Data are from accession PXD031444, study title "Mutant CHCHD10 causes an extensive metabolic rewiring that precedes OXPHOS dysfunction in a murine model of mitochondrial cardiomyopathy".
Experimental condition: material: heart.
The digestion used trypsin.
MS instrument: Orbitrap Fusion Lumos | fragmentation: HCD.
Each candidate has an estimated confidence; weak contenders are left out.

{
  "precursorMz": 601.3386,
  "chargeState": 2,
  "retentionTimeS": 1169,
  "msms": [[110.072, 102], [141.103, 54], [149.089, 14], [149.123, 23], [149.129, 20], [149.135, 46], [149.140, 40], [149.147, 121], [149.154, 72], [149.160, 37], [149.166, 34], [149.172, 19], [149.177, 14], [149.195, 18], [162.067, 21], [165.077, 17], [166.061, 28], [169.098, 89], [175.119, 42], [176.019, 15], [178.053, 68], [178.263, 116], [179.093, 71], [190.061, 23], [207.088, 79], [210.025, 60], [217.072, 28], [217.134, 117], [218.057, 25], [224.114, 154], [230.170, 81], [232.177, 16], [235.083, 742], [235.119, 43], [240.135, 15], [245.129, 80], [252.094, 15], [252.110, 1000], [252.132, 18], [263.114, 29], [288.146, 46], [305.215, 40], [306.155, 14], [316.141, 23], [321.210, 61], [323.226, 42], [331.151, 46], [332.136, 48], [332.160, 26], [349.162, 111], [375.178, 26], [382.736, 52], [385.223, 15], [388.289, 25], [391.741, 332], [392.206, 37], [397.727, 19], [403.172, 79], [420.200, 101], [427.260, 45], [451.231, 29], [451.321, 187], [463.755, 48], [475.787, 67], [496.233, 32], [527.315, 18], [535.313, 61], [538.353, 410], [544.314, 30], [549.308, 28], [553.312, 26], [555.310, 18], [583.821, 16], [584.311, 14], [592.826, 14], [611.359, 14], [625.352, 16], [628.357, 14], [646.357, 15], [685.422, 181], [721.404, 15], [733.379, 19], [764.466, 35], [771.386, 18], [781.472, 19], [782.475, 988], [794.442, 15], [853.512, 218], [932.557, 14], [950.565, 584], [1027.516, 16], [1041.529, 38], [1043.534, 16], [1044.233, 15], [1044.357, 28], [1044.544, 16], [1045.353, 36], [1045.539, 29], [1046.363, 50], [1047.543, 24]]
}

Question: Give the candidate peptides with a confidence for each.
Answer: NHPAPFSK(+304.21) 99%

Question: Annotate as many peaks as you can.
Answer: 110.07 [immonium H]; 141.10 [internal PA-CO]; 169.10 [internal PA]; 217.13 [internal PF-CO]; 224.11 [a2]; 235.08 [b2-NH3]; 235.12 [internal HP]; 245.13 [internal PF]; 252.11 [b2]; 305.22 [tag ion]; 306.16 [internal HPA]; 331.15 [b3-H2O]; 332.14 [b3-NH3]; 332.16 [internal PFS]; 349.16 [b3]; 382.74 [y4-H2O++]; 391.74 [y4++]; 392.21 [a4]; 403.17 [b4-NH3]; 420.20 [b4]; 427.26 [y5++]; 451.32 [y1]; 475.79 [y6++]; 535.31 [y7-H2O++]; 538.35 [y2]; 544.31 [y7++]; 592.83 [precursor-NH3++]; 685.42 [y3]; 764.47 [y4-H2O]; 782.48 [y4]; 853.51 [y5]; 932.56 [y6-H2O]; 950.57 [y6]

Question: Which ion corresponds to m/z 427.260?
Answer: The ion y5++ accounts for m/z 427.260: the last 5 residues (APFSK), charge 2+.